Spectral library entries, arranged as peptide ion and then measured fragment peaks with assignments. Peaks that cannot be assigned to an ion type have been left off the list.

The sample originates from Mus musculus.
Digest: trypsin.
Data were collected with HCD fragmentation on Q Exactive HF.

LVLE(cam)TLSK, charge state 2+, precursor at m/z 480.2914
129.102 13 y1-H2O
185.164 100 a2
213.158 37 b2
216.133 11 y2-H2O
234.143 13 y2
300.152 11 internal LE(cam)
347.227 5 y3
374.212 5 y6²⁺
401.201 10 internal LE(cam)T
448.273 19 y4
634.340 13 y5
729.411 6 y6-H2O
747.420 61 y6
846.485 8 y7
Posterior probability: 90%